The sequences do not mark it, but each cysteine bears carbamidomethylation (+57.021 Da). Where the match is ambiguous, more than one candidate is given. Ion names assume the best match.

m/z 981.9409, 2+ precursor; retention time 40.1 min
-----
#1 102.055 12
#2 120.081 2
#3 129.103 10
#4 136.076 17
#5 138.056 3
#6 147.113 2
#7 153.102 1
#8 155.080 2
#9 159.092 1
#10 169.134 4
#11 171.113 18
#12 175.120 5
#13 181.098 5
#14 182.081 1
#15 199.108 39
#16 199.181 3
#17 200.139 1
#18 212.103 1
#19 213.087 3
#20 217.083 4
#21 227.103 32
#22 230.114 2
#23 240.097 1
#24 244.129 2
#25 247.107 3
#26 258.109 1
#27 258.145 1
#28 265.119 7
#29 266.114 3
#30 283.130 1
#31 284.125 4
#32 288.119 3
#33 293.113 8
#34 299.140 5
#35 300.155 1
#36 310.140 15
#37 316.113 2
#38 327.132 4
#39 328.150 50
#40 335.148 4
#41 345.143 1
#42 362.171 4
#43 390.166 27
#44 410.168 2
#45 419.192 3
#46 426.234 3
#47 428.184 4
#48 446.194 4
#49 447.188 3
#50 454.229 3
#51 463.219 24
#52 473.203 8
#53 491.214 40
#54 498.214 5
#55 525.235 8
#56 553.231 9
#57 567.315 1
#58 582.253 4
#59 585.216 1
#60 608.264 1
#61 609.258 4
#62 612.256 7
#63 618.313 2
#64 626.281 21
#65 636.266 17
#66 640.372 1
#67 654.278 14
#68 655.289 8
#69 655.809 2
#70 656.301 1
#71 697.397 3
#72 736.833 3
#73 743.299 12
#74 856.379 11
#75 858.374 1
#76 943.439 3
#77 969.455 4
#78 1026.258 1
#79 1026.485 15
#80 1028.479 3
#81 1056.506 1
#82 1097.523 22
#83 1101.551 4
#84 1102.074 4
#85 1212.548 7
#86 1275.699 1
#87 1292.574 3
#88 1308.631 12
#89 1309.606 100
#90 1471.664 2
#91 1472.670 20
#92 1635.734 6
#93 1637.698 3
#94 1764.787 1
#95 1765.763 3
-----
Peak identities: y1 +R = 175.120; y2 +C = 335.148; y3 +Y = 498.214; y4 +N = 612.256; y5 +M = 743.299; y6 +I = 856.379; y7 +L = 969.455; y8 +G = 1026.485; y9 +A = 1097.523; y10 +N(deam) = 1212.548; y11 +P = 1309.606; y12 +Y = 1472.670; y12++ = 736.833; y13 +Y = 1635.734; y14 +E = 1764.787; b2 +TP = 199.108; b3 +E = 328.150; b4 +Y = 491.214; b5 +Y = 654.278; y11-NH3 = 1292.574; b2-H2O = 181.098; b3-H2O = 310.140; b4-H2O = 473.203; b5-H2O = 636.266; a2 = 171.113; a3 = 300.155; a4 = 463.219; a5 = 626.281; int. PN(deam) = 213.087; int. PE = 227.103; int. EY-CO = 265.119; int. PN(deam)A = 284.125; int. EY = 293.113; int. YY-CO = 299.140; int. YY = 327.132; int. PEY = 390.166; int. YPN(deam)A = 447.188; int. PN(deam)AGL = 454.229; int. PEYY = 553.231; int. PN(deam)AGLI = 567.315; imm. E = 102.055; imm. Y = 136.076
Ranking: {"TPEYYPN(deam)AGLIMNYCR": 0.99}
Mods: deamidation on N7
Molecular formula: C87H127N21O27S2
Mass error: +1.1 ppm
Matched intensity: 80%
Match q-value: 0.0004
Observed mass: 1961.867 Da
Order not shown by the fragments: T1-P2

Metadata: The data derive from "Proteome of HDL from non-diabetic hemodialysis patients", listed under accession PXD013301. Sample from Homo sapiens. The sample: material: HDL from plasma; clinical group: hemodialysis, non-diabetic. Cleaved with trypsin. Instrument for these spectra: Q Exactive.